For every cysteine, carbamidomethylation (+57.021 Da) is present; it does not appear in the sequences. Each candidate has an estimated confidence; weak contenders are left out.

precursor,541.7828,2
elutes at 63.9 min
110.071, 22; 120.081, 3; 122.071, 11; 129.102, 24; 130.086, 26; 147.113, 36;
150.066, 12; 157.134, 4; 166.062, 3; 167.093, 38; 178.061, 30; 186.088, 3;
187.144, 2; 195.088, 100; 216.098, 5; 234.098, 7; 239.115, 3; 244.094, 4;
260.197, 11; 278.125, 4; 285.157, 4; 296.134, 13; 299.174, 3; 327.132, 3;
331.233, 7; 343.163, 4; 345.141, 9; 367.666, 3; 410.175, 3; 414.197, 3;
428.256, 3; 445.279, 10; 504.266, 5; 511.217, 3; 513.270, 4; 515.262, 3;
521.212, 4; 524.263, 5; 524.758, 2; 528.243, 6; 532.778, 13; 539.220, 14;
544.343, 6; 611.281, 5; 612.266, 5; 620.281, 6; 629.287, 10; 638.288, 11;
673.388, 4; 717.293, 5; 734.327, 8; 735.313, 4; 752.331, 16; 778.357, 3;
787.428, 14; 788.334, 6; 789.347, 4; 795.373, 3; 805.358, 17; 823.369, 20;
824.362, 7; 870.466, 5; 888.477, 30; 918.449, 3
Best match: GHTNEVNAIK (99%)
PTMs: none
Intensity explained: 79%
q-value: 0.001
Neutral mass: 1081.551 Da
Termini: one end was not made by the enzyme
Order taken from the database: none
What each peak is: 110.071 = imm. H; 129.102 = y(1)-H2O; 130.086 = y(1)-NH3; 147.113 = y(1); 167.093 = a(2); 186.088 = internal NA; 195.088 = b(2); 216.098 = internal TN; 239.115 = internal HT; 244.094 = internal NE; 260.197 = y(2); 278.125 = b(3)-H2O; 285.157 = internal VNA; 296.134 = b(3); 327.132 = internal TNE-H2O; 331.233 = y(3); 343.163 = internal NEV; 345.141 = internal TNE; 367.666 = b(7)-H2O^2; 410.175 = b(4); 414.197 = internal EVNA; 445.279 = y(4); 504.266 = y(9)-H2O^2; 513.270 = y(9)^2; 521.212 = b(5)-H2O; 532.778 = parent-H2O^2; 539.220 = b(5); 544.343 = y(5); 620.281 = b(6)-H2O; 638.288 = b(6); 673.388 = y(6); 734.327 = b(7)-H2O; 735.313 = b(7)-NH3; 752.331 = b(7); 787.428 = y(7); 795.373 = a(8); 805.358 = b(8)-H2O; 823.369 = b(8); 870.466 = y(8)-H2O; 888.477 = y(8); 918.449 = b(9)-H2O

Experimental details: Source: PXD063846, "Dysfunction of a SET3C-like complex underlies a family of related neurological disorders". This sample is of Mus musculus origin. Recorded for this sample: strain: Flp-In T-REx 293; material: cells; genotype: TBLR1 knockout; treatment: bait: wild-type TBLR1-mCherry. enzyme=trypsin. These are HCD spectra.